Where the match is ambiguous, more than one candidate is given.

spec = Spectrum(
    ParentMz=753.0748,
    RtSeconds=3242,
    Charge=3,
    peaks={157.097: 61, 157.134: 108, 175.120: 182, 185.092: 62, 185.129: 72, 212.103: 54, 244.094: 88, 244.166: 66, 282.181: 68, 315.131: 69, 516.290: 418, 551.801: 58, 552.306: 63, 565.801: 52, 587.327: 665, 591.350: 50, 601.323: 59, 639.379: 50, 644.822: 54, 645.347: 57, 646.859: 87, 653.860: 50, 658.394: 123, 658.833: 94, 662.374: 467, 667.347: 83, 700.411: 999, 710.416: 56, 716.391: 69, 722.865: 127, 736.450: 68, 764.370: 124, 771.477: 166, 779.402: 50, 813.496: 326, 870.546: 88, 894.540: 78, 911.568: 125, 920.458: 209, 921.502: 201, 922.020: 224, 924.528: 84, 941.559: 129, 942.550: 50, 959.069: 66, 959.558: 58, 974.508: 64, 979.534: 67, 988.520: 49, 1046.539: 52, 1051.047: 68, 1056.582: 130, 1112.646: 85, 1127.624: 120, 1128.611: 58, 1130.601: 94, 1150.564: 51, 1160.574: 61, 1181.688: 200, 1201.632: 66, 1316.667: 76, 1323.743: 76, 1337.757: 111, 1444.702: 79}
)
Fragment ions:
y1 +R: 175.120
y5: 516.290
y6 +A: 587.327
y7 +L: 700.411
y8 +I: 813.496
y9 +Q: 941.559
y10 +D: 1056.582
y11 +A: 1127.624
y13 +PL: 1337.757
b2 +GV: 157.097
b9: 920.458
b11 +PL: 1130.601
b11^2: 565.801
b12 +A: 1201.632
b12^2: 601.323
b13 +D: 1316.667
b13^2: 658.833
b14 +Q: 1444.702
b14^2: 722.865
b15^2 +I: 779.402
y9-NH3: 924.528
y17-NH3^2: 921.502
int LA-CO: 157.134
int LA: 185.129
int DQ: 244.094
int APL: 282.181
int GQE: 315.131
Peptide call: GVGGQEK(+56.03)HAPLADQILAGNAVR
Confidence: less likely

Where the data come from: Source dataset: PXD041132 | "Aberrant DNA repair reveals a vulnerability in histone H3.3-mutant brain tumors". Species sampled: Homo sapiens. The sample: strain: U2OS; material: cells (histone gel bands from total extract). Proteins were cut into peptides with trypsin. Instrument: Q Exactive HF; fragmentation: HCD.